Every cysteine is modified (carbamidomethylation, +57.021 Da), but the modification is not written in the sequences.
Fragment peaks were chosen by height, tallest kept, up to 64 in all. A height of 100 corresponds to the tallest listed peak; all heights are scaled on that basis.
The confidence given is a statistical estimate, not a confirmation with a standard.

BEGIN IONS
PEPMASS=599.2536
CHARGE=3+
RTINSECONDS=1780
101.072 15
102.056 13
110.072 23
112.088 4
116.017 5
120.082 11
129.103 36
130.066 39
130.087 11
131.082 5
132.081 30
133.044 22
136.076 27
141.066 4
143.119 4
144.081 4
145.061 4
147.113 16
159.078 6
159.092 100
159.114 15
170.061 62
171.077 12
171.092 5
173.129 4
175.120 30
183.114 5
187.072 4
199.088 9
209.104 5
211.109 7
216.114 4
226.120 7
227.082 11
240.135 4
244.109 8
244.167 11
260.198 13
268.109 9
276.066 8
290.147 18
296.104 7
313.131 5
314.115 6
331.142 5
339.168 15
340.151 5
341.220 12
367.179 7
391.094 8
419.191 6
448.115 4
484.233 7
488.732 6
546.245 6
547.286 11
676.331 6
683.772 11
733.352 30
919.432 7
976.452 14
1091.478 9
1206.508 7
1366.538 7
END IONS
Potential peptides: {"WGSVCDDGWGEKEDR": "near certain"}
PTMs: only the fixed ones
Molecular formula: C75H106N22O28S
Monoisotopic mass: 1794.7268 Da
Mass error: +6.8 ppm
Matched intensity: 42%
Bond coverage: 13 of 14
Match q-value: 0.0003
Protein: CD5 molecule like (CD5L, A0A9L0TP99)
Protein's organism: Equus caballus
Precursor neutral mass: 1794.739 Da
Identified fragments:
102.056	imm(E)
112.088	imm(R-NH3)
133.044	imm(C(cam))
159.092	imm(W)
175.120	y1
216.114	a2
244.109	b2
290.147	y2
313.131	b3-H2O
331.142	b3
367.179	y6++
391.094	int CDD
419.191	y3
448.115	int CDDG
488.732	y8++
546.245	y9++
547.286	y4
676.331	y5
683.772	y11++
733.352	y6
919.432	y7
976.452	y8
1091.478	y9
1206.508	y10
1366.538	y11

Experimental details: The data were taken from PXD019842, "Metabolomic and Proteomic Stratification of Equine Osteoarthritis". Organism of origin: Equus caballus. Experimental condition: material: synovial fluid; extract: native (no depletion). The protease used was trypsin. Source instrument: Q Exactive.